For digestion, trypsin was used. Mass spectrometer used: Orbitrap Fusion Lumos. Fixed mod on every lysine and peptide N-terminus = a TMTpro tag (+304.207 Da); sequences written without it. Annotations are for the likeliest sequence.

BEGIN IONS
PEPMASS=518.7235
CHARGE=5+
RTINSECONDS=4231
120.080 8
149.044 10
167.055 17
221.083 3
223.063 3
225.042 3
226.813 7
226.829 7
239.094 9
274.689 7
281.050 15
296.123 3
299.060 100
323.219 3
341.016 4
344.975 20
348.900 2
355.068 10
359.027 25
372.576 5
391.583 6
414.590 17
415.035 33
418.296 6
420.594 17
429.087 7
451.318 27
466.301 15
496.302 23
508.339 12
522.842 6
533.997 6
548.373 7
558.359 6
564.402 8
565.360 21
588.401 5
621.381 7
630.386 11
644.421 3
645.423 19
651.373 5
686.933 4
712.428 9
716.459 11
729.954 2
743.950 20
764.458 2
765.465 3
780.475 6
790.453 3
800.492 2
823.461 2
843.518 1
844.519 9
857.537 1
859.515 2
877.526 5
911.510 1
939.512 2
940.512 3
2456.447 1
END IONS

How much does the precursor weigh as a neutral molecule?
Evaluating 5 × (m/z − 1.00728) gives 2588.581 Da.

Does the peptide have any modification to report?
Modifications to report: none.

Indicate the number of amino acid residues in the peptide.
16 amino acid residues.

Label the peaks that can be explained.
451.318: y1, 564.402: y2, 780.475: y4, 877.526: y5, 466.301: b3++, 522.842: b4++, 348.900: b4+++, 558.359: b5++, 372.576: b5+++, 391.583: b6+++, 630.386: b7++, 420.594: b7+++, 686.933: b8++, 743.950: b9++, 496.302: b9+++, 800.492: b10++, 533.997: b10+++, 859.515: y5-H2O, 764.458: y12-H2O++, 621.381: b7-H2O++

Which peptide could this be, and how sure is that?
KGHIAGSINLLPSEIK (0.99)
Probable co-eluting peptide: LGLGAQFGGK (3+), giving 508.339: y2, 565.360: y3, 588.401: b3, 645.423: b4, 712.428: y4, 716.459: b5, 844.519: b6